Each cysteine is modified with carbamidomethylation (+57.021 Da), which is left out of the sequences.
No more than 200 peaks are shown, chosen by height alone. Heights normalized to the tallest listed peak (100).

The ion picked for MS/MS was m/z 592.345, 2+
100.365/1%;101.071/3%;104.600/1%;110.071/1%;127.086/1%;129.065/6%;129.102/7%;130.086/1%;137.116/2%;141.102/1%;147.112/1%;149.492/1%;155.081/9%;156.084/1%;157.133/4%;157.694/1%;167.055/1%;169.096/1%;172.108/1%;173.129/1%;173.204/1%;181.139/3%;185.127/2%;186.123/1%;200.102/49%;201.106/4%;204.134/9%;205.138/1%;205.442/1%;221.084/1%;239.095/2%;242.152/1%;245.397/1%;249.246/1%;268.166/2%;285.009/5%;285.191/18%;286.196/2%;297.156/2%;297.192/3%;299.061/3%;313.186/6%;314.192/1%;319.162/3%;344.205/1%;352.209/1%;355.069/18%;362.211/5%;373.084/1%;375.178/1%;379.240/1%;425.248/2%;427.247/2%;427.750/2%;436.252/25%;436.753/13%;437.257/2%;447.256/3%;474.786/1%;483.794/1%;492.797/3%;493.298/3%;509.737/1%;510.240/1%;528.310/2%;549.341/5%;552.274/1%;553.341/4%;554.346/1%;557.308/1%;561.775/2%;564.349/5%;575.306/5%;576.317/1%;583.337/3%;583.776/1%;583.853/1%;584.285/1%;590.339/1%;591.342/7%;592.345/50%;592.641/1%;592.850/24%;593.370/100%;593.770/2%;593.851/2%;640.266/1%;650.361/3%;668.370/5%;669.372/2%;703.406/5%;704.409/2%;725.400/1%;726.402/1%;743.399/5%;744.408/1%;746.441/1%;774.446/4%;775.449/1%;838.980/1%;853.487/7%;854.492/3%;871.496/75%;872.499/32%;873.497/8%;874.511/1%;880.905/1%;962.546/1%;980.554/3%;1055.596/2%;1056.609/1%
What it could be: {"GAAIPAKGAKN(+0.98)GK": "confident"}
PTMs: deamidation on N11; Molecular formula: C51H90N16O16; Monoisotopic mass: 1182.6721 Da; Matched intensity: 63%; Protein: Nucleolin (NCL, P19338); Taxon: Homo sapiens; Order not fixed by the main ion series: G1-A2, G8-A9
Labelled peaks:
147.112,y_1
204.134,y_2
319.162,y_3
447.256,y_4
575.306,y_6
703.406,y_7
352.209,y_7 2+
774.446,y_8
871.496,y_9
436.252,y_9 2+
492.797,y_10 2+
528.310,y_11 2+
129.065,b_2
200.102,b_3
313.186,b_4
980.554,b_11
129.102,y_1-H2O
130.086,y_1-NH3
186.123,y_2-H2O
962.546,b_11-H2O
101.071,a_2
172.108,a_3
285.191,a_4
583.337,prec-H2O 2+
592.345,prec 2+
141.102,int PA-CO
157.133,int AI-CO
169.096,int PA
185.127,int AI
297.192,int PAK
425.248,int PAKGA
553.341,int PAKGAK
201.106,b_3 13C
205.138,y_2 13C
286.196,a_4 13C
314.192,b_4 13C
436.753,y_9 2+ 13C
437.257,y_9 2+ 13C2
493.298,y_10 2+ 13C
554.346,int PAKGAK 13C
592.850,prec 2+ 13C
704.409,y_7 13C
775.449,y_8 13C
872.499,y_9 13C
873.497,y_9 13C2

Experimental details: Species: Homo sapiens. Sample conditions: extract: whole proteome; method: triplex SILAC (light/medium/heavy), basic reversed-phase fractionation, Q Exactive; silac mix: light lenalidomide 1 uM, medium lenalidomide 10 uM, heavy DMSO; fraction: 10. Cleaved with trypsin. Fragment ions were generated by HCD.